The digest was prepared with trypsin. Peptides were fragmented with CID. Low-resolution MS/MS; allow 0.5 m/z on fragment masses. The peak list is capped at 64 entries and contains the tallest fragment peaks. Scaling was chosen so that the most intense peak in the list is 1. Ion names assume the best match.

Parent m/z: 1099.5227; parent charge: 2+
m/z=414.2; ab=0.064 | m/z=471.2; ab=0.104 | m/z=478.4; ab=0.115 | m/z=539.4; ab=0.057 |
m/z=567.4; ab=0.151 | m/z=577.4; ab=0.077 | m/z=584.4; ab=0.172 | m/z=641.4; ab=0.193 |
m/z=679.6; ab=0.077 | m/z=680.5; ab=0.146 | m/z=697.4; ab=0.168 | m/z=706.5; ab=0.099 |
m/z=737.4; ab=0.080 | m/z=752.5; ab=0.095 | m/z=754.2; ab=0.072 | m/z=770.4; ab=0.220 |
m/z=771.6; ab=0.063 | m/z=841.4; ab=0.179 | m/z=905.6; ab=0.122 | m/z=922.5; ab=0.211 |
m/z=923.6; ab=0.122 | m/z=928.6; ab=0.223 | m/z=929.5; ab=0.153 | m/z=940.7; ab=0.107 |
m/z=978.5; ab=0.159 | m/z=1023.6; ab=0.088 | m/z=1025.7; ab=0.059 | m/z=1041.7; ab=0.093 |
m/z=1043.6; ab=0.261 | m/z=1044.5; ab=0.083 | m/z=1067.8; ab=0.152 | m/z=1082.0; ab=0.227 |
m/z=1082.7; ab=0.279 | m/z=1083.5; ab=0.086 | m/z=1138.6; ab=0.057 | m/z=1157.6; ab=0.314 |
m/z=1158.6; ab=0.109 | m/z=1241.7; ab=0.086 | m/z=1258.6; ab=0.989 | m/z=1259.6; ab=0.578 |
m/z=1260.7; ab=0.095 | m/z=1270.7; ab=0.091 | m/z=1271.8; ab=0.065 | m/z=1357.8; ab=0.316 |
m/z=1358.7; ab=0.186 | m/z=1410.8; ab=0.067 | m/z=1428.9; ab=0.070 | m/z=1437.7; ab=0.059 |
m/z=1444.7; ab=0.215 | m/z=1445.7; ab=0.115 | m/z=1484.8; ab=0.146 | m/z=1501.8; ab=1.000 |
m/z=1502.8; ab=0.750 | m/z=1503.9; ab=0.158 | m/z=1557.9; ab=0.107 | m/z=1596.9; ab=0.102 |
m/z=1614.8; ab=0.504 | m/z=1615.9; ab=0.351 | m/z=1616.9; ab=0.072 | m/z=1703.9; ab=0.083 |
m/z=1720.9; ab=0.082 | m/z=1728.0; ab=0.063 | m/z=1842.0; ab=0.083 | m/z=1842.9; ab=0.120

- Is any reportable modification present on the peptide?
  Yes. On the peptide: oxidation on M18.

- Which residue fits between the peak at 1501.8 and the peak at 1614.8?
  The gap amounts to 113.0; the matching residue is leucine or isoleucine (L/I) at residue mass 113.1.

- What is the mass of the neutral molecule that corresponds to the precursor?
  Computed: 2197.031 Da. Method: (m/z − 1.00728) × 2.

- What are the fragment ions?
  y4 (478.4), b5-NH3 (567.4), b5 (584.4), y5 (641.4), b6-NH3 (680.5), b6 (697.4), b7-NH3 (737.4), y6-H2O (752.5), y6 (770.4), y7 or b8 (841.4), b9-H2O (922.5), y8 (928.6), y8 isotope (929.5), b9 (940.7), b10-H2O (1023.6), y9-H2O (1025.7), b10 (1041.7), y9 (1043.6), y9 isotope (1044.5), b11-NH3 (1138.6), y10 (1157.6), y10 isotope (1158.6), y11-NH3 (1241.7), y11 (1258.6), y11 isotope (1259.6), b12 (1270.7), b12 isotope (1271.8), y12 or b13 (1357.8), b14-H2O (1410.8), b14 (1428.9), y13 (1444.7), y13 isotope (1445.7), y14-NH3 (1484.8), y14 (1501.8), y14 isotope (1502.8), b15 (1557.9), y15-H2O (1596.9), y15 (1614.8), y15 isotope (1615.9), b16-NH3 (1703.9), b16 (1720.9), y16 (1728.0), y17 (1842.0)

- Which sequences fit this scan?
  NEINILGSVTNDSAEYGM(ox)VR
Estimated confidence: 99%

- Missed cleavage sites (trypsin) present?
  No.

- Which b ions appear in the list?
  b5, b6, b9, b10, b12, b14, b15 and b16.

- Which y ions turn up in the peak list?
  y4, y5, y6, y8, y9, y10, y11, y13, y14, y15, y16 and y17.